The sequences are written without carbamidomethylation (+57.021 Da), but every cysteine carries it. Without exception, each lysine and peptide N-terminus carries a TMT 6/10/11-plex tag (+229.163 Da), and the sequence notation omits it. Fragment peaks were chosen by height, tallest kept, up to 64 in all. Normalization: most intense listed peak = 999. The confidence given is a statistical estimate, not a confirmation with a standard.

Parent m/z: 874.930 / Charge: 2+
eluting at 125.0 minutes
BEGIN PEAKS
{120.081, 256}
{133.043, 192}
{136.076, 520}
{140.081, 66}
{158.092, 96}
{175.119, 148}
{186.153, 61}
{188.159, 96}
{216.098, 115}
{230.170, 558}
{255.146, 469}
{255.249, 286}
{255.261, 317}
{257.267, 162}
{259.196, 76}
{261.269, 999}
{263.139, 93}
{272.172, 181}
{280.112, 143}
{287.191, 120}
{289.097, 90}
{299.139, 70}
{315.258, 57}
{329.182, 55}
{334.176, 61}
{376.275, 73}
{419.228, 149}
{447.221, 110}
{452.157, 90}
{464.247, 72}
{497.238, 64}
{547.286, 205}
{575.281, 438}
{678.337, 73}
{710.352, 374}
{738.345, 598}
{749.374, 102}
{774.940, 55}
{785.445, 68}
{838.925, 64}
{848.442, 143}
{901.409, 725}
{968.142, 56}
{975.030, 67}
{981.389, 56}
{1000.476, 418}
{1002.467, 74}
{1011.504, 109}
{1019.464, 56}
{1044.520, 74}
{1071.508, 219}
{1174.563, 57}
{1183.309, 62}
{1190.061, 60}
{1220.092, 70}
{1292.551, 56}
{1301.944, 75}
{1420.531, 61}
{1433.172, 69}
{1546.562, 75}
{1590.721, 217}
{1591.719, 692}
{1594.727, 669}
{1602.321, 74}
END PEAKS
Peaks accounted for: 175.119 = y1 +R; 272.172 = y2 +P; 678.337 = y5 +VCF; 749.374 = y6 +A; 848.442 = y7 +V; 1011.504 = y8 +Y; 1174.563 = y9 +Y; 287.191 = b1 +G; 447.221 = b2 +C; 575.281 = b3 +Q; 738.345 = b4 +Y; 901.409 = b5 +Y; 1000.476 = b6 +V; 1071.508 = b7 +A; 158.092 = y1-NH3; 255.146 = y2-NH3; 259.196 = a1; 419.228 = a2; 547.286 = a3; 710.352 = a4; 263.139 = internal YV; 289.097 = internal CQ; 334.176 = internal YVA; 452.157 = internal CQY; 497.238 = internal YYVA; 120.081 = F immonium; 133.043 = C(cam) immonium; 136.076 = Y immonium; 230.170 = cleaved tag
Sequence: GCQYYVAVCFPR
Posterior probability: 0.99
Competing matches: none in contention
Molecular formula: C76[13C]4H118N19[15N]O20S2; Monoisotopic mass: 1747.8377 Da; Cleavages seen: 9 of 11; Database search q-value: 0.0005; From protein: Mytilin L (A0A6B9XNH1); Position in protein: 41-52; Species: Mytilus galloprovincialis; Observed mass: 1747.845 Da; Residues the ladder does not order: V8-F10

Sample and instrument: Species of origin: Mytilus galloprovincialis. Recorded for this sample: run type: fraction series; material: hemocytes; tmt mix: 5 control and 5 Vibrio splendidus infected pools; fraction: high pH fraction 6. Proteins were proteolysed with trypsin. The spectra were recorded on LTQ Orbitrap Elite.